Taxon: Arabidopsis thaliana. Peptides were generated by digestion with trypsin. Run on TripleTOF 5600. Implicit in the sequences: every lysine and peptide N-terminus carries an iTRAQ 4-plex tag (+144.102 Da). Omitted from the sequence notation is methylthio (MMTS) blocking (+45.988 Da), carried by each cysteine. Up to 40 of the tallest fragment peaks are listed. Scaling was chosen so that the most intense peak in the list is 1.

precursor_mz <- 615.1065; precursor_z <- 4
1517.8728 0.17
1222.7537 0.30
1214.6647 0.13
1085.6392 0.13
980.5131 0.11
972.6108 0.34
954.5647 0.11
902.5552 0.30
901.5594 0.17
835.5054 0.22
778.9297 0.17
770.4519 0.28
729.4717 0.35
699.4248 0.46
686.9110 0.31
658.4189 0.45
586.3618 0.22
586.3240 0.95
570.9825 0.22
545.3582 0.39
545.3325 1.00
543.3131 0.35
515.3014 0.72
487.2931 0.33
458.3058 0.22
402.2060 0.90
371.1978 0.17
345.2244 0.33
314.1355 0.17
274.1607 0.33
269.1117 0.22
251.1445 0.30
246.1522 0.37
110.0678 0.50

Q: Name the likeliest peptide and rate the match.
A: EQLALAGLTGHHIAATALSLLGR
Estimated confidence: very strong

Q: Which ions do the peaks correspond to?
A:
- 246.1522: a1
- 345.2244: y3
- 402.2060: b2
- 458.3058: y4
- 487.2931: a3
- 515.3014: b3
- 543.3131: b15^3
- 545.3325: y5
- 586.3240: b4
- 658.4189: y6
- 699.4248: b5
- 729.4717: y7
- 770.4519: b6
- 778.9297: b14^2
- 901.5594: y9
- 954.5647: y10-18
- 1517.8728: y15

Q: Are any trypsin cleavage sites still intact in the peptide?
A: Zero missed sites.

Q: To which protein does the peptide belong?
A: 1-deoxy-D-xylulose-5-phosphate synthase (AT9943_LOCUS18884, A0A7G2FCV2), residues 669 to 691; the same sequence is also encoded elsewhere (other genes: 2).

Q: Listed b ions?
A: b2, b3, b4, b5, b6, b14 and b15.